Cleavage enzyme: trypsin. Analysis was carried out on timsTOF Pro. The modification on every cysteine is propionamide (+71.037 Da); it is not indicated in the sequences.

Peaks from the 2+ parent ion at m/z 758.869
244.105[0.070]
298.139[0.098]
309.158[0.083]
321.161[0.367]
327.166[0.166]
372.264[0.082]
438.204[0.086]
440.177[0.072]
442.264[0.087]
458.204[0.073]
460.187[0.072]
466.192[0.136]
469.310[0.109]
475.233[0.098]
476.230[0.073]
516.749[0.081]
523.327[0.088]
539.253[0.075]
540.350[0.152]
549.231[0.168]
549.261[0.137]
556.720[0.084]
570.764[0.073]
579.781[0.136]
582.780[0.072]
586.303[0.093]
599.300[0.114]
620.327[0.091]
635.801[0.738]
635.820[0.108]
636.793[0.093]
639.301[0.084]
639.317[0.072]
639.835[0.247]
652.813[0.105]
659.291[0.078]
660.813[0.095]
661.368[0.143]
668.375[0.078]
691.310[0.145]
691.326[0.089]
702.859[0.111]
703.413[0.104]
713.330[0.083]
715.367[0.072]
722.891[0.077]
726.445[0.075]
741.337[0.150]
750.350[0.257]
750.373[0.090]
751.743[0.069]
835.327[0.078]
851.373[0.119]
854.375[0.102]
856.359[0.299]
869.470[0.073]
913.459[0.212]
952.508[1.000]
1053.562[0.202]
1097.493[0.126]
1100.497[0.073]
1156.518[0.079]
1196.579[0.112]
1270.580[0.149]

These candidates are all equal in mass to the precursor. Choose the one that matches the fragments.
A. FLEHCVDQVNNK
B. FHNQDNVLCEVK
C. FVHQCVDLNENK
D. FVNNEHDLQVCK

Answer: D

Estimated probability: 0.99
Marked peaks: [(321.161, "y2"), (458.204, "b4-17"), (475.233, "b4"), (549.261, "b9^2"), (635.801, "y10^2"), (661.368, "y5"), (741.337, "b6"), (750.350, "precursor-17^2"), (856.359, "b7"), (913.459, "y7"), (1097.493, "b9"), (1156.518, "y9"), (1196.579, "b10"), (1270.580, "y10")]